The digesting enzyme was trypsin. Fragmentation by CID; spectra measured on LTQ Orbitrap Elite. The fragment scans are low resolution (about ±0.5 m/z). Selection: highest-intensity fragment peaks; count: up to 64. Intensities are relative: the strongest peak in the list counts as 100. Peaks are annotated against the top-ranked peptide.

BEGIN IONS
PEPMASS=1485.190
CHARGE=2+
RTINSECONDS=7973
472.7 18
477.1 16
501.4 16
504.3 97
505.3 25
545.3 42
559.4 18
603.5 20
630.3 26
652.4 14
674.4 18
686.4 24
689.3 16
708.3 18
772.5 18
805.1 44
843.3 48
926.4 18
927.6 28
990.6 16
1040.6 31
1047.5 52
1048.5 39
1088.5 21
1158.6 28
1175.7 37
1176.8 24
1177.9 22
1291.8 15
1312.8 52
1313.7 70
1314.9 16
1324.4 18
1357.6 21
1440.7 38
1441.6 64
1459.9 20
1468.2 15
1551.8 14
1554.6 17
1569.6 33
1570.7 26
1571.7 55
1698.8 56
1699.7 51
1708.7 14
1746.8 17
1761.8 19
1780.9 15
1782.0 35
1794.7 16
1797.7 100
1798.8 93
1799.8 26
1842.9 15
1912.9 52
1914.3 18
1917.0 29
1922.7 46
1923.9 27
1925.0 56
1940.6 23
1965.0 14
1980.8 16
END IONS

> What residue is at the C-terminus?
Arginine, i.e. R.

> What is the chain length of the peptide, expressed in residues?
Length: 26 residues.

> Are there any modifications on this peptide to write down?
Yes. Modification(s): cyclisation to pyroglutamate on the N-terminus.

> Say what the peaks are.
y5	545.3
y9	990.6
y10	1047.5
y11	1175.7
y12	1312.8
y13	1440.7
y14	1569.6
y15	1698.8
y16	1797.7
y17	1912.9
b5	630.3
b7	843.3
b15	1794.7
b16	1922.7
y11-NH3	1158.6
b8-H2O	926.4
y10 M+1	1048.5
y11 M+1	1176.8
y14 M+1	1570.7
y15 M+1	1699.7
y16 M+1	1798.8
b16 M+1	1923.9

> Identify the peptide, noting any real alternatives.
(-17.03)-QEPYENVTLDVEEQHQGSVMQALGER [firm]